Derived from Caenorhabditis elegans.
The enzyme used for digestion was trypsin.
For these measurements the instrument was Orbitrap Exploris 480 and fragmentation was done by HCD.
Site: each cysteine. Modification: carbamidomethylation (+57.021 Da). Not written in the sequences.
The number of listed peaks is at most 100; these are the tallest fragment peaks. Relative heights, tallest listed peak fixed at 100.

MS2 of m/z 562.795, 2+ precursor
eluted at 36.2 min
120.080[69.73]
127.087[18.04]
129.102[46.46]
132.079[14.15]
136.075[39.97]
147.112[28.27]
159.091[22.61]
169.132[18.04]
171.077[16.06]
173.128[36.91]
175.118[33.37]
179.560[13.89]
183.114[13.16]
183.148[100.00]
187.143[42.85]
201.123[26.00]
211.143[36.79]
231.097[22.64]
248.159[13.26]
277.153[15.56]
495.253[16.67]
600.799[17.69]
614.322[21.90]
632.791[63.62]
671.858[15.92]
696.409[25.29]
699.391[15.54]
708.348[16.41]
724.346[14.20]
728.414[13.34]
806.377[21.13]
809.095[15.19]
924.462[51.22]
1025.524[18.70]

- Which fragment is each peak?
  y1 +K: 147.112
y2 +T: 248.159
y6: 724.346
y8 +SL: 924.462
b2 +VT: 201.123
y1-H2O: 129.102
b2-H2O: 183.114
a2: 173.128
imm F: 120.080

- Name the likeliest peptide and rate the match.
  {"VTSLEEAFTK": "99%"}

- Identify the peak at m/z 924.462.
  m/z 924.462 is due to y8, that is, the last 8 residues (SLEEAFTK), charge 1+.

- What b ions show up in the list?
  b2.